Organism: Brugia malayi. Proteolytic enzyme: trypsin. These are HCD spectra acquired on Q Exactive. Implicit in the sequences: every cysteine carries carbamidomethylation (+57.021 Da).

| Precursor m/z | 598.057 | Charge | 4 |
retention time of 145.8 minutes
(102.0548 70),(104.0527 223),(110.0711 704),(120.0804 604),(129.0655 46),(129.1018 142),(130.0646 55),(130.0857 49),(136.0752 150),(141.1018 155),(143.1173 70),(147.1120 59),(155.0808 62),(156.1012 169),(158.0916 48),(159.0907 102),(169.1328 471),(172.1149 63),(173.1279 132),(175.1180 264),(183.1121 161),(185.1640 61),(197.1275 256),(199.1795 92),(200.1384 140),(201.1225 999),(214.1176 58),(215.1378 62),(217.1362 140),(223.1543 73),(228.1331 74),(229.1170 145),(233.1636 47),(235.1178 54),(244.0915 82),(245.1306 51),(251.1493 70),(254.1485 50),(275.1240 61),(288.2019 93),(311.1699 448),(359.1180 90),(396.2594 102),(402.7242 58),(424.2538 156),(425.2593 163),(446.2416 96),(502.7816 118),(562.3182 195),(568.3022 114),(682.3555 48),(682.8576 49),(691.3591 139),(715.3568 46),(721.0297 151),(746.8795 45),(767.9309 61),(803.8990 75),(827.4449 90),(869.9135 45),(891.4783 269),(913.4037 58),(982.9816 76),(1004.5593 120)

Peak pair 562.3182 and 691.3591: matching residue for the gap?
Gap: 129.0409 | Match: glutamate (E) | Residue mass: 129.0426

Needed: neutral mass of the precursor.
2388.199 Da, which is the difference m/z − 1.00728 multiplied by 4.

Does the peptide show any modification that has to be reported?
No modification to report.

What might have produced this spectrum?
DIPVNLMNEDLMISIEHHIR (prob. 99%)

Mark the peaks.
201.1225 -> a2, 110.0711 -> imm H, 169.1328 -> PV-CO internal, 311.1699 -> PVN internal, 891.4783 -> y7, 175.1180 -> y1, 197.1275 -> PV internal, 104.0527 -> imm M, 562.3182 -> y4, 425.2593 -> y3, 424.2538 -> IPVN internal, 721.0297 -> y18 3+, 229.1170 -> b2, 200.1384 -> NL-CO internal, 217.1362 -> LM-CO internal, 691.3591 -> y5, 1004.5593 -> y8, 502.7816 -> y8 2+, 568.3022 -> y9 2+, 446.2416 -> y7 2+, 288.2019 -> y2, 359.1180 -> NED internal, 244.0915 -> NE internal, 803.8990 -> y13 2+, 228.1331 -> NL internal, 223.1543 -> HI-CO internal, 251.1493 -> HI internal, 102.0548 -> imm E, 275.1240 -> HH internal, 402.7242 -> y6 2+, 214.1176 -> VN internal, 245.1306 -> LM internal, 682.8576 -> y11 2+ isotope, 682.3555 -> y11 2+, 158.0916 -> y1-NH3, 746.8795 -> y12 2+

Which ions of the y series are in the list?
y1, y2, y3, y4, y5, y6, y7, y8, y9, y11, y12, y13 and y18.

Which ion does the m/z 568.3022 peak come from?
m/z 568.3022 corresponds to y9 2+, i.e. the last 9 residues (MISIEHHIR), charge 2+.

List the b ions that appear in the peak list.
b2.

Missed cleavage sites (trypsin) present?
Missed cleavages: none.